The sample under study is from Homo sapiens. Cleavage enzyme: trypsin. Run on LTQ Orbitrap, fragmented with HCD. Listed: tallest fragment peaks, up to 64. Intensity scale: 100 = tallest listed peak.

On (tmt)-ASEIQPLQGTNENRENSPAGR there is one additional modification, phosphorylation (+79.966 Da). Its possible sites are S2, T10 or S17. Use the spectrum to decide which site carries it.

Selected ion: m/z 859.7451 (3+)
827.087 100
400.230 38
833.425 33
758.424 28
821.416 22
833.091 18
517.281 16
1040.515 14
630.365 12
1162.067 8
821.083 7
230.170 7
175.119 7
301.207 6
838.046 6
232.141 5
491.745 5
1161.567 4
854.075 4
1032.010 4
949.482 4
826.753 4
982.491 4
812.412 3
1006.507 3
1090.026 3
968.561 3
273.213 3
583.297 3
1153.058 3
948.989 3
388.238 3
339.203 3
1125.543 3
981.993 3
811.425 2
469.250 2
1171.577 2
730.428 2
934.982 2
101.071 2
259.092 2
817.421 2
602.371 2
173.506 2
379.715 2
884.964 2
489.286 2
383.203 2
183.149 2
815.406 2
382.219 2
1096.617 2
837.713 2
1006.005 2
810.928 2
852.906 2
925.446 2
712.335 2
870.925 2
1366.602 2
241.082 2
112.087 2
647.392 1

When tested against b15++ at 948.989 and b16++ at 1006.005, the placement at S17 holds and the placement at T10 does not. A modification at S17 accounts for b3 at 517.281, b4 at 630.365 and b5 at 758.424, whereas one at S2 does not. S17 is the modified position, so the peptide reads (tmt)-ASEIQPLQGTNENRENS(ph)PAGR.

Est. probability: 0.99
Marked peaks: immonium Q 101.071 | immonium R-NH3 112.087 | y1 175.119 | tag ion 230.170 | y2 232.141 | a1 273.213 | b1 301.207 | internal IQP 339.203 | y4-H2O 382.219 | y4-NH3 383.203 | b2 388.238 | y4 400.230 | y5-H3PO4 469.250 | a3 489.286 | y9-H3PO4++ 491.745 | b3 517.281 | y6-H3PO4 583.297 | a4 602.371 | b4 630.365 | y7-H3PO4 712.335 | a5 730.428 | b5 758.424 | prec-H3PO4+++ 827.087 | prec-NH3+++ 854.075 | y17-H3PO4++ 925.446 | b15++ 948.989 | b15++ iso1 949.482 | b7 968.561 | y18-H3PO4++ 981.993 | y18-H3PO4++ iso1 982.491 | b16++ 1006.005 | b16++ iso1 1006.507 | b17-H3PO4++ 1040.515 | y20-H3PO4++ 1090.026 | b8 1096.617